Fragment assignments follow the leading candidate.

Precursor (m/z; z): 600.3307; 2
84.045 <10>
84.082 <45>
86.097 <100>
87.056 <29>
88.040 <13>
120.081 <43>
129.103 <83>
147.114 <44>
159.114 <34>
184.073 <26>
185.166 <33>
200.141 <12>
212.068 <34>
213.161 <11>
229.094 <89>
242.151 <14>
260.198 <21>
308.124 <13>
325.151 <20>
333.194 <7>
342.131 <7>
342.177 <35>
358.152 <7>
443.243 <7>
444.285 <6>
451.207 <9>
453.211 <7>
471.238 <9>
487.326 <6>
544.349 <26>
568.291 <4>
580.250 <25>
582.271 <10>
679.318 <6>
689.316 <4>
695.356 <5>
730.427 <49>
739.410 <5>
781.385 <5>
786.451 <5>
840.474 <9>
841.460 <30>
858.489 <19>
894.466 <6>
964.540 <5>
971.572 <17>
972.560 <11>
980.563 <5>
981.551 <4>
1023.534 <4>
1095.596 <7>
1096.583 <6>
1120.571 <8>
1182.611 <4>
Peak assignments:
m/z 147.114: y1 +K
m/z 260.198: y2 +L
m/z 487.326: y4 +NI
m/z 544.349: y5 +G
m/z 730.427: y6 +W
m/z 858.489: y7 +Q
m/z 971.572: y8 +L
m/z 229.094: b2 +NN
m/z 342.177: b3 +L
m/z 129.103: y1-H2O
m/z 841.460: y7-NH3
m/z 212.068: b2-NH3
m/z 325.151: b3-NH3
m/z 453.211: b4-NH3
m/z 87.056: a1
m/z 242.151: LQ internal
m/z 358.152: WGN internal
m/z 471.238: WGNI internal
m/z 84.045: imm Q-NH3
m/z 84.082: imm K-NH3
m/z 86.097: imm L/I
Rank 1: NNLQWGNILK (prob. 0.99)
PTMs: none
Molecular formula: C54H86N16O15
Precursor error: +0.8 ppm
Intensity explained: 66%
Bonds covered: 7 of 9
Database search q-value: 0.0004
Protein: FACT complex subunit (PF3D7_0517400, Q8I3T4)
Location: 1014-1023
Species: Plasmodium falciparum
Observed mass: 1198.647 Da
Residues whose order the peaks leave open: N7-I8

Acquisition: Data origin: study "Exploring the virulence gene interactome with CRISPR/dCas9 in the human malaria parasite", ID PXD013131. In terms of species, the sample is from Plasmodium falciparum 3D7. Recorded for this sample: strain: 3D7. Digestion enzyme: trypsin. Peptides were fragmented with HCD and the spectra were recorded on Q Exactive HF-X.